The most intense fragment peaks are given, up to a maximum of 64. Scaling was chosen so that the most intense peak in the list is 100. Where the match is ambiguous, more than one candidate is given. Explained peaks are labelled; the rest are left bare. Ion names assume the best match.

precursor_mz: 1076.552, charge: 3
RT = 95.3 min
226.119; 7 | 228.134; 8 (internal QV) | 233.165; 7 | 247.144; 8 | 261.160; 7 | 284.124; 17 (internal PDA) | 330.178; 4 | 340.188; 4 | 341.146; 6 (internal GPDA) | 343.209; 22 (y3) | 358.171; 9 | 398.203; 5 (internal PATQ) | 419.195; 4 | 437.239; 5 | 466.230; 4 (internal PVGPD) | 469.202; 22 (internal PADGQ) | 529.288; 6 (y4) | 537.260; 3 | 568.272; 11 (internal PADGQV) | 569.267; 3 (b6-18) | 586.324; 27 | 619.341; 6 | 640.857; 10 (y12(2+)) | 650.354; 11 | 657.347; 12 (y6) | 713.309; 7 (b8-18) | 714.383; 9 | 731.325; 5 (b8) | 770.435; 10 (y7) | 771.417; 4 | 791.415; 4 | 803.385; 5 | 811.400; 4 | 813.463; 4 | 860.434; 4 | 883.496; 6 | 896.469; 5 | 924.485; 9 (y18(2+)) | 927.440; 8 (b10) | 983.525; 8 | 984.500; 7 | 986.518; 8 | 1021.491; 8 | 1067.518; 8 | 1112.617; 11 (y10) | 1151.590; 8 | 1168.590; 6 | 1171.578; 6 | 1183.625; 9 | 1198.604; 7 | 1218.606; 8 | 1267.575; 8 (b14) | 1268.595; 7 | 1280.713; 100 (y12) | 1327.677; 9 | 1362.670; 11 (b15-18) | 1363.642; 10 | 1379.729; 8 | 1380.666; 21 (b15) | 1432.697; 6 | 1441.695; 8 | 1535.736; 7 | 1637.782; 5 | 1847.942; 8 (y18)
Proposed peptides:
- TLDGEAGSPVGPDALPADGQVPATQLLAGWPAR | 90%
Molecular formula: C142H223N39O47
Monoisotopic mass: 3226.6259 Da
Matched intensity: 53%
Bond coverage: 10 of 32
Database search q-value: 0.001
Source protein: Disabled homolog 2-interacting protein (Dab2ip, Q3UHC7)
Protein positions: 756-788
Order not shown by the fragments: T1-S8, P9-V10, G11-A14, P16-V21, P22-A23, T24-L26, A28-G29, P31-R33

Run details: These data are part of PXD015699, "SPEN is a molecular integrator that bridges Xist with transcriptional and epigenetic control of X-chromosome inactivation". Sample source (organism): Mus musculus. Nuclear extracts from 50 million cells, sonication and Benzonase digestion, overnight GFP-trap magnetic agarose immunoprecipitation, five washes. Sample conditions: material: nuclear extract; extract: GFP-trap immunoprecipitate. The digest was prepared with trypsin. Measured on Q Exactive HF-X (HCD).